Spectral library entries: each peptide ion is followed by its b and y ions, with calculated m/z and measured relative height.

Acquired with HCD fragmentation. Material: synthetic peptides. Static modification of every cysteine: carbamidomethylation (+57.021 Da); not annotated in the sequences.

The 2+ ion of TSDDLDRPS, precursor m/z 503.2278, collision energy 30
106.05	10 <y1>
189.09	42 <b2>
203.10	24 <y2>
304.11	4 <b3>
359.20	20 <y3>
402.18	3 <b7^2+>
419.14	11 <b4>
474.23	42 <y4>
587.31	34 <y5>
702.34	50 <y6>
803.35	9 <b7>
817.37	100 <y7>
904.40	30 <y8>

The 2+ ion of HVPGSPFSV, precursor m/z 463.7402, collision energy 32
118.09	43 <y1>
205.12	91 <y2>
237.13	100 <b2>
239.62	3 <b5^2+>
288.15	13 <b6^2+>
391.21	4 <b4>
449.24	7 <y4>
478.24	95 <b5>
575.29	3 <b6>
722.36	29 <b7>
809.39	7 <b8>

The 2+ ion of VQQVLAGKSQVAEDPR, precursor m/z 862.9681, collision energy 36
175.12	10 <y1>
228.13	16 <b2>
272.17	100 <y2>
356.19	17 <b3>
455.26	5 <b4>
901.44	5 <y8>
1086.55	9 <y10>
1157.59	8 <y11>
1270.68	7 <y12>
1369.74	2 <y13>

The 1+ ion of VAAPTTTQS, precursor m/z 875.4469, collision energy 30
171.11	12 <b2>
242.15	5 <b3>
335.16	9 <y3>
436.20	11 <y4>
440.25	5 <b5>
537.25	3 <y5>
541.30	6 <b6>
634.30	100 <y6>
705.34	35 <y7>

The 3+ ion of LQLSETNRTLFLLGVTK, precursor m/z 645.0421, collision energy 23
147.11	1 <y1>
242.15	27 <b2>
355.23	5 <b3>
404.25	1 <y4>
442.27	1 <b4>
517.33	1 <y5>
522.28	2 <b9^2+>
578.82	2 <b10^2+>
630.42	2 <y6>
652.35	2 <b11^2+>
681.91	4 <y12^2+>
746.43	5 <y13^2+>
777.49	4 <y7>
789.95	34 <y14^2+>
846.49	100 <y15^2+>
910.52	9 <y16^2+>

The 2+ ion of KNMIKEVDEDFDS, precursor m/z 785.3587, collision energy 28
106.05	7 <y1>
221.08	31 <y2>
243.15	12 <b2>
374.19	15 <b3>
479.75	11 <b8^2+>
487.27	40 <b4>
601.79	68 <b10^2+>
615.36	15 <b5>
675.32	21 <b11^2+>
732.84	100 <b12^2+>
744.41	18 <b6>
843.48	36 <b7>
958.50	21 <b8>
1083.45	25 <y9>
1087.55	13 <b9>
1202.57	26 <b10>
1349.64	9 <b11>